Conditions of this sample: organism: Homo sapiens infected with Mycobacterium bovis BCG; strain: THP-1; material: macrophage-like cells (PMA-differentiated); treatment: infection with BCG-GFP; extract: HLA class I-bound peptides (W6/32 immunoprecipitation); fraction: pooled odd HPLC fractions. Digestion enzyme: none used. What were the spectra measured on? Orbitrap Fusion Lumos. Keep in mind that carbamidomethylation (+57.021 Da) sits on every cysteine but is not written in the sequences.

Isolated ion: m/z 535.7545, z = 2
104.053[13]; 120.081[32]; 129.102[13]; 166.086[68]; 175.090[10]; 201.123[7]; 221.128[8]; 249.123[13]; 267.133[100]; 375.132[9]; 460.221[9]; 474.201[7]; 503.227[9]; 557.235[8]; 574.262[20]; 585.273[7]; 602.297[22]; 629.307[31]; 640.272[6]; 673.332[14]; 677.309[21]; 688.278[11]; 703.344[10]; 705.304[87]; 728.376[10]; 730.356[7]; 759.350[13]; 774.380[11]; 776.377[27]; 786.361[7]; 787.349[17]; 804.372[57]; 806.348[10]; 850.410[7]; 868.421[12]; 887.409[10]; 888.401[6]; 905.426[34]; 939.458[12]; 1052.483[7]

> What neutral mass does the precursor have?
The m/z less the proton mass (1.00728), all multiplied by 2, is 1069.494 Da.

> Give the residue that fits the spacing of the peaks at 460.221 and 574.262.
The difference is 114.041, which corresponds to asparagine (N), residue mass 114.043.

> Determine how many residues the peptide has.
9 residues.

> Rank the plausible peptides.
1. MAKENMVTF [0.99]

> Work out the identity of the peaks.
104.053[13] imm(M); 120.081[32] imm(F); 129.102[13] ?; 166.086[68] y1; 175.090[10] a2; 201.123[7] internal-VT; 221.128[8] ?; 249.123[13] y2-H2O; 267.133[100] y2; 375.132[9] internal-ENM; 460.221[9] b4; 474.201[7] internal-ENMV; 503.227[9] internal-KENM; 557.235[8] b5-NH3; 574.262[20] b5; 585.273[7] ?; 602.297[22] ?; 629.307[31] ?; 640.272[6] ?; 673.332[14] ?; 677.309[21] a6; 688.278[11] b6-NH3; 703.344[10] ?; 705.304[87] b6; 728.376[10] ?; 730.356[7] ?; 759.350[13] ?; 774.380[11] ?; 776.377[27] a7; 786.361[7] b7-H2O; 787.349[17] b7-NH3; 804.372[57] b7; 806.348[10] ?; 850.410[7] y7-H2O; 868.421[12] y7; 887.409[10] b8-H2O; 888.401[6] b8-NH3; 905.426[34] b8; 939.458[12] y8; 1052.483[7] ?